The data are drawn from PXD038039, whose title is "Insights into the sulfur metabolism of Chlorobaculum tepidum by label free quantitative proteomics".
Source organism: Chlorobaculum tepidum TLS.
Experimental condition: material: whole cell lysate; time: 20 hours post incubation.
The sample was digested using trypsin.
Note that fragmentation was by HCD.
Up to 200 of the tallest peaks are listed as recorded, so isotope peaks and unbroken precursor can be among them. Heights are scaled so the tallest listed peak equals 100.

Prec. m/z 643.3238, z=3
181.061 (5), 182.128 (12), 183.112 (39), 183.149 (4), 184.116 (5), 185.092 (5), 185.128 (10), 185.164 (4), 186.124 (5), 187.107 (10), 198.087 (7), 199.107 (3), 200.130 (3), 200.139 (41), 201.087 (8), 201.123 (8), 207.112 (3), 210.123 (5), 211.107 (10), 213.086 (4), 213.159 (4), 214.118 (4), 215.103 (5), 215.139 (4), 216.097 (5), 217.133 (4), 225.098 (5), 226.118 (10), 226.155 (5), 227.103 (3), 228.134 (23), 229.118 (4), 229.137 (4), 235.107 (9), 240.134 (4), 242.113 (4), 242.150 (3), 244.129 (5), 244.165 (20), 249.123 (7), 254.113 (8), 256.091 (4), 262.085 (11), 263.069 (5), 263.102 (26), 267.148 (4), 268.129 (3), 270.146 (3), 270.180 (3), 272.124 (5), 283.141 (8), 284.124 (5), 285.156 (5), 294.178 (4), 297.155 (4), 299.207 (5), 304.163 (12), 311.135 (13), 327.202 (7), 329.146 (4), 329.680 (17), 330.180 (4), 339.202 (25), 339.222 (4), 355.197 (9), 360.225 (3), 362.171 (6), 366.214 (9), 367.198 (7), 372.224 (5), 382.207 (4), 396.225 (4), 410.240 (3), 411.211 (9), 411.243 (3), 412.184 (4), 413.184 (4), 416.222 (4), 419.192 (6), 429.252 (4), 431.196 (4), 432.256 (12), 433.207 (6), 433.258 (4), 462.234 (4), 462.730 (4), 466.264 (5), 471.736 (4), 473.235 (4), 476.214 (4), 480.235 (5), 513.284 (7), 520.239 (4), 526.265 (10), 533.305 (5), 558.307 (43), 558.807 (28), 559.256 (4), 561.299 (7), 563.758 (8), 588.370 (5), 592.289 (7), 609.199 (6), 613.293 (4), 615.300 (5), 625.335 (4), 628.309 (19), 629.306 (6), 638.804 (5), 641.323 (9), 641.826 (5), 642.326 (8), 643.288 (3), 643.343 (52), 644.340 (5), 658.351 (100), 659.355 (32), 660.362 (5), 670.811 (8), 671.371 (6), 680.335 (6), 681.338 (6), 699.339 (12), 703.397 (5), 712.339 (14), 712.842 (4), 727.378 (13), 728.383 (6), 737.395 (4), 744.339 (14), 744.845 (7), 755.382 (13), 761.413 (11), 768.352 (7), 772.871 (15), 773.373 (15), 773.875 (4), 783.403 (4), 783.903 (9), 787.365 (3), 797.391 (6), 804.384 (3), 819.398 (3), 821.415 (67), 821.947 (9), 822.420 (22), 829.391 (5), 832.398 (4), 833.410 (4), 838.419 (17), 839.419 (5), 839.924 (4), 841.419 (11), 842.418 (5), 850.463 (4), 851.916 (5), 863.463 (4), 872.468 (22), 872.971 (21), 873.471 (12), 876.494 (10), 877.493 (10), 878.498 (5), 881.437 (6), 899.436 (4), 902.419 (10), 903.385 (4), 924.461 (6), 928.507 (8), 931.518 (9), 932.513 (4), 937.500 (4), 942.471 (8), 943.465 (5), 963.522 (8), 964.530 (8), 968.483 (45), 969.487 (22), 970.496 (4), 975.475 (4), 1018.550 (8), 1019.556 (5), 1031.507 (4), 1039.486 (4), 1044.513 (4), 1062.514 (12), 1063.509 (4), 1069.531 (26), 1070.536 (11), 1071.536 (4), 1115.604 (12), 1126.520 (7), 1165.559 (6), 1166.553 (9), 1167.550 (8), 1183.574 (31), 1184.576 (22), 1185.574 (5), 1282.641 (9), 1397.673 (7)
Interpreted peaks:
186.12  int. VN-CO
187.11  int. DV-CO
198.09  int. NT-H2O
199.11  int. PE-CO
200.14  a2
210.12  b2-H2O
211.11  b2-NH3
214.12  int. VN
215.10  int. DV
216.10  int. NT
227.10  int. PE
228.13  b2
229.14  b2 13C
235.11  int. FD-CO
249.12  int. TF
263.10  int. FD
267.15  b3-H2O
268.13  b3-NH3
285.16  b3
304.16  y2
329.68  y5^2+
330.18  y5^2+ 13C
355.20  int. PEK
362.17  int. VFD
366.21  b4-H2O
367.20  b4-NH3
411.21  y6^2+
412.18  int. TFY
419.19  int. GVFD
432.26  y3
433.26  y3 13C
462.23  int. VNTF
476.21  int. FDVN
513.28  b5-H2O
526.27  y8-H2O^2+
561.30  y4
592.29  y9^2+
628.31  b6-H2O
641.32  y5-NH3
658.35  y5
659.36  y5 13C
660.36  y5 13C2
699.34  y11^2+
727.38  b7-H2O
728.38  b7-H2O 13C
772.87  y12^2+
773.37  y12^2+ 13C
773.88  y12^2+ 13C2
804.38  y6-NH3
821.42  y6
822.42  y6 13C
841.42  b8-H2O
842.42  b8-H2O 13C
942.47  b9-H2O
968.48  y7
969.49  y7 13C
970.50  y7 13C2
1069.53  y8
1070.54  y8 13C
1071.54  y8 13C2
1165.56  y9-H2O
1166.55  y9-NH3
1167.55  y9-NH3 13C
1183.57  y9
1184.58  y9 13C
1185.57  y9 13C2
1282.64  y10
1397.67  y11
Likeliest peptide: QVGVFDVNTFYPEKER
Posterior probability: 0.99
Mods: none | Elemental formula: C88H130N22O27 | Theoretical neutral mass: 1926.9476 Da | Share of listed intensity explained: 47% | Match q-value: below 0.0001 | Protein match: Helicase HerA central domain-containing protein (CT1094, Q8KDF6) | Position in protein: 235-250 | Protein's organism: Chlorobaculum tepidum
Probably mixed in: EAAGLFDVSHM(+15.99)GNFYVR [z=3] - b2 201.09, b3 272.12, b4 329.15, y6 755.38, y7 902.42